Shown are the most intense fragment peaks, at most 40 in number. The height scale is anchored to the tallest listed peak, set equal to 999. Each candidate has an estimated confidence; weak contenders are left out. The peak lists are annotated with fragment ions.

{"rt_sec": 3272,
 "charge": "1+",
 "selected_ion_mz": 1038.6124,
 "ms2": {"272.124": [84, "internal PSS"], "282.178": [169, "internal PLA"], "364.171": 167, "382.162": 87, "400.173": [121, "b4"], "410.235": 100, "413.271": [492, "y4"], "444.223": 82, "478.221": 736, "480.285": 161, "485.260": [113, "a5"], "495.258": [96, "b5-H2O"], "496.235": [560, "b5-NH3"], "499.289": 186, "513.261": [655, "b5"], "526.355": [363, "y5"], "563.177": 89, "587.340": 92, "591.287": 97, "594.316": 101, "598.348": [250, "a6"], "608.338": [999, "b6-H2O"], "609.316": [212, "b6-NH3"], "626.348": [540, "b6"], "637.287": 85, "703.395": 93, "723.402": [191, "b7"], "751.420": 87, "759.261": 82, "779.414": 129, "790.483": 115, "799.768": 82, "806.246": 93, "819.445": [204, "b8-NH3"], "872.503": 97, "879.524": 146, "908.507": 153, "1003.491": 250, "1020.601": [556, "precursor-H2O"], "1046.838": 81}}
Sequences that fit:
1) QPSSLLPLAL (confidence 0.85)
Modified residues: none
Molecular formula: C48H83N11O14
Monoisotopic mass: 1037.6121 Da
Share of listed intensity explained: 62%
Bonds covered: 4 of 9
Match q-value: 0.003
Protein: Cathepsin D (CTSD, P07339)
Residues: 2-11
Organism: Homo sapiens
Measured neutral mass: 1037.605 Da

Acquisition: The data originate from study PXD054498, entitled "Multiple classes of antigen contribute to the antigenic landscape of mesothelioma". The sample derives from Homo sapiens. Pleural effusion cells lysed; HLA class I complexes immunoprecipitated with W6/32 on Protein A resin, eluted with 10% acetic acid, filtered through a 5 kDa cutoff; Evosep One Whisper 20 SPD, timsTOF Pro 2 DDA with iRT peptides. The sample: material: pleural effusion cells; clinical group: epithelioid malignant pleural mesothelioma; extract: HLA class I peptides (W6/32 immunoprecipitation). Peptides analyzed as is, no protease digest. MS used: Bruker Daltonics timsTOF series.